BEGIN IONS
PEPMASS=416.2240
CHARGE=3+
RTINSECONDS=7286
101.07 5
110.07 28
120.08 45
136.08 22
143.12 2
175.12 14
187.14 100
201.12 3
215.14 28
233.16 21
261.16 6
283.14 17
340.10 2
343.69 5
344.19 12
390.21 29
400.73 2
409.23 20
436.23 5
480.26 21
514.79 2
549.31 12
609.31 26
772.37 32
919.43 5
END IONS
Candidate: TLIFYEAPHR (0.99)
Mods: none
Chemical formula: C59H87N15O15
Theoretical neutral mass: 1245.6506 Da
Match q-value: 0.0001
From protein: Ribosomal RNA small subunit methyltransferase I (rsmI, Q88N86)
Protein positions: 169-178
Species: Pseudomonas putida
Neutral mass: 1245.650 Da
Stretches of unproven order: T1-L2, P8-H9
Matched peaks:
187.14	a2+
120.08	immonium F
772.37	y6+
110.07	immonium H
215.14	b2+
609.31	y5+
136.08	immonium Y
233.16	IF-CO internal
480.26	y4+
409.23	y3+
175.12	y1+
261.16	IF internal
919.43	y7+

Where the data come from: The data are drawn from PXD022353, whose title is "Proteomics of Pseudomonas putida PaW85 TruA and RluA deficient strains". Species: Pseudomonas putida KT2440. Conditions of this sample: strain: PaW85 (KT2440 isogenic); material: whole cells; genotype: rluA deletion; medium: M9 glucose + casamino acids; time: mid-log phase. For digestion, trypsin was used. Acquisition instrument: LTQ Orbitrap XL.